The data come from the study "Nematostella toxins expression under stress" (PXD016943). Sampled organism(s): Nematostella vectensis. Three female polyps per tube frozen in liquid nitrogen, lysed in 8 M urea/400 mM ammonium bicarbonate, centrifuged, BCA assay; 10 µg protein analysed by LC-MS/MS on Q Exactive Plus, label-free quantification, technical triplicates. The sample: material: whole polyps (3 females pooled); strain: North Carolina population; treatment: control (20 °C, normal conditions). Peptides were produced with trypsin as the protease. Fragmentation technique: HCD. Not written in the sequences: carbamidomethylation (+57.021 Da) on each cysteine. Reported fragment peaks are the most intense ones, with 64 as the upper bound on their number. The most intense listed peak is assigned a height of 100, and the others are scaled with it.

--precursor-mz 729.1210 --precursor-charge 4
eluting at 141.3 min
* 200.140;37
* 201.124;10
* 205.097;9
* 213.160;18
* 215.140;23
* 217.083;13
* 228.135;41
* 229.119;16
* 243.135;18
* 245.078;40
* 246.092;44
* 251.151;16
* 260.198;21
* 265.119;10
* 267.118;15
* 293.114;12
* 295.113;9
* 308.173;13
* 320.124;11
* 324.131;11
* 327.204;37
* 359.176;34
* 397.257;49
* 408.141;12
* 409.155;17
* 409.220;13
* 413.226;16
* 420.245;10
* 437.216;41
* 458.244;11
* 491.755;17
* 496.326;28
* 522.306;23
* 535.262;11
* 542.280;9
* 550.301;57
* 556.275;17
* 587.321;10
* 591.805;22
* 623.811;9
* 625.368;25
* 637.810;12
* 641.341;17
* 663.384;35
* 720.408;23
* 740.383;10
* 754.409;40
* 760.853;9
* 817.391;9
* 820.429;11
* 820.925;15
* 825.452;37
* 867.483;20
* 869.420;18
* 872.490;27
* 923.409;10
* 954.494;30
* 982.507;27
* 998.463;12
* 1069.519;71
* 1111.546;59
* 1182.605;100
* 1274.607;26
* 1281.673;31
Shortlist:
#1 IEGHIIGFDEYMNLVLDEAEEVHLK 0.99
Error: +9.7 ppm
Intensity explained: 91%
Backbone bonds with an ion: 19 of 24
Protein match: Small nuclear ribonucleoprotein E (NEMVEDRAFT_v1g187696, A7SAT2)
Residues: 41-65
Taxon: Nematostella vectensis
Assigned peaks:
200.140  internal-NL-CO
201.124  internal-LD-CO
205.097  internal-GF
213.160  internal-LV
215.140  a2
217.083  internal-DE-CO
228.135  internal-NL
229.119  internal-LD
243.135  b2
245.078  internal-DE
246.092  internal-MN
251.151  internal-HI
260.198  y2
265.119  internal-EY-CO
267.118  internal-YM-CO
293.114  internal-EY
295.113  internal-YM
308.173  internal-GHI
320.124  internal-GFD
324.131  internal-EGH
327.204  internal-NLV
359.176  internal-MNL
397.257  y3
408.141  internal-DEY
409.155  internal-YMN
409.220  a4
413.226  y7²⁺
437.216  b4
458.244  internal-MNLV
491.755  b9²⁺
496.326  y4
522.306  a5
535.262  y9²⁺
550.301  b5
556.275  b10²⁺
591.805  y10²⁺
625.368  y5
637.810  b11²⁺
641.341  y11²⁺
663.384  b6
720.408  b7
754.409  y6
820.429  y14²⁺
820.925  y14²⁺ iso1
825.452  y7
867.483  b8
954.494  y8
982.507  b9
1069.519  y9
1111.546  b10
1182.605  y10
1274.607  b11
1281.673  y11